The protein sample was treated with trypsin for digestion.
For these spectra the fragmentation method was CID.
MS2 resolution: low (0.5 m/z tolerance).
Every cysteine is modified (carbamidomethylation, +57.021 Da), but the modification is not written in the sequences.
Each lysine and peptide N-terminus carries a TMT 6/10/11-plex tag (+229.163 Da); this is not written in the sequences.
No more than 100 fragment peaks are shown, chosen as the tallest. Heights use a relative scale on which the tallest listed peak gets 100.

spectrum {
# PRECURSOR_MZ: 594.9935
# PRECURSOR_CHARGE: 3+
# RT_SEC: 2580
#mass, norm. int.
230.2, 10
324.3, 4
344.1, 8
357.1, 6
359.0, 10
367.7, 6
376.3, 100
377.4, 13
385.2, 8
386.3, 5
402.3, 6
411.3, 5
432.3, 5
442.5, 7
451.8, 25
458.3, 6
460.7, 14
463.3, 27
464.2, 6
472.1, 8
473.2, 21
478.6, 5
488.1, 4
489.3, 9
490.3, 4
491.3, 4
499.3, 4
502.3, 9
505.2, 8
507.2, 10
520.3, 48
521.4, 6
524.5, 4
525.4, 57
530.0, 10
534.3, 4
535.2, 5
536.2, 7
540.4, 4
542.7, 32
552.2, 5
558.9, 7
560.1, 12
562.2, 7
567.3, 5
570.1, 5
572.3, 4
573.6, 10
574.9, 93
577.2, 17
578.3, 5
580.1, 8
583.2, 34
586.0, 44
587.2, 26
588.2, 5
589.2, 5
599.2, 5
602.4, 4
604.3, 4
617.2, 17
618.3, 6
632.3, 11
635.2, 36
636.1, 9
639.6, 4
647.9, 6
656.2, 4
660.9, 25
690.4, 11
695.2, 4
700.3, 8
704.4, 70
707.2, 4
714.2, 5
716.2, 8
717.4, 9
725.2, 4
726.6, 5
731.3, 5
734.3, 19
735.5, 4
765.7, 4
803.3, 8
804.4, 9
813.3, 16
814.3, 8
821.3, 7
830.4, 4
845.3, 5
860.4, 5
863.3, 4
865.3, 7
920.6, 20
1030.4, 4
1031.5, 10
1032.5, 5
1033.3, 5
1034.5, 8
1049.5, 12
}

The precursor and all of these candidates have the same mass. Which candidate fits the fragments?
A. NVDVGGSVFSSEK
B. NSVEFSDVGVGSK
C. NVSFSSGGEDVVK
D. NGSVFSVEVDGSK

D

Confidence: 0.99
Peak assignments: 376.3 = y1+ +K, 463.3 = y2+ +S, 520.3 = y3+ +G, 635.2 = y4+ +D, 863.3 = y6+ +EV, 344.1 = b1+ +N, 821.3 = b6+, 920.6 = b7+ +V, 460.7 = b7++, 574.9 = b9++ +EV, 632.3 = b10++ +D, 660.9 = b11++ +G, 704.4 = b12++ +S, 502.3 = y3-H2O+, 617.2 = y4-H2O+, 803.3 = b6-H2O+, 451.8 = b7-H2O++, 525.4 = y8++ or b8++, 717.4 = b5-NH3+ or y5-NH3+, 734.3 = y5+ or b5+, 1031.5 = b8-H2O+ or y8-H2O+, 1049.5 = y8+ or b8+, 377.4 = y1+ isotope, 464.2 = y2+ isotope, 521.4 = y3+ isotope, 636.1 = y4+ isotope